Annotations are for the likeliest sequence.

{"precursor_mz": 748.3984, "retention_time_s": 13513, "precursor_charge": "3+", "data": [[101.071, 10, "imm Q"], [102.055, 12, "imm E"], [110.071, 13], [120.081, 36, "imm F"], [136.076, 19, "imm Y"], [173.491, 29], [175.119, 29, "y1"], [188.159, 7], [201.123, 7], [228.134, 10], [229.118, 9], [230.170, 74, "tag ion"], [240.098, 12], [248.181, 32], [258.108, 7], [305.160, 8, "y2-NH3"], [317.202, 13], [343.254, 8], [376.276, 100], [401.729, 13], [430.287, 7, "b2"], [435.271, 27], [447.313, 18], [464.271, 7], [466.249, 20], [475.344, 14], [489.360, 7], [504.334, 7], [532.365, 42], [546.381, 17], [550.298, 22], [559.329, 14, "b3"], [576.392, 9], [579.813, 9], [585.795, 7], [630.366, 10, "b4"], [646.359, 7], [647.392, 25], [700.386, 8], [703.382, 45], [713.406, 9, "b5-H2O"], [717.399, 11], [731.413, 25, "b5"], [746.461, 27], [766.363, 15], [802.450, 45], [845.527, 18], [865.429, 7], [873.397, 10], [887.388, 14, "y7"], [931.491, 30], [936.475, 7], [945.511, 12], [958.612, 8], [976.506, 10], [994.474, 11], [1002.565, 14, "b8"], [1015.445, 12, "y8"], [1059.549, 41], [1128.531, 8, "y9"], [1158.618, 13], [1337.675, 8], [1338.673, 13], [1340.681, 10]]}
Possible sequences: {"[TMT6plex]-VTEATITGLIQGEEYSFR": 0.99}
Mods: a TMT 6/10/11-plex tag on the N-terminus
Mass error: +2.2 ppm
Backbone bonds with an ion: 9 of 17
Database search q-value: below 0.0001
Observed mass: 2242.173 Da
Residues the ladder does not order: V1-T2, I6-G8, G12-F17

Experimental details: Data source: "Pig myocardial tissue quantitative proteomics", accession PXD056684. Sample from Sus scrofa domesticus. Recorded for this sample: strain: Large White; material: myocardial tissue. Proteins were subjected to digestion with trypsin. Which instrument and fragmentation? Orbitrap Fusion and HCD.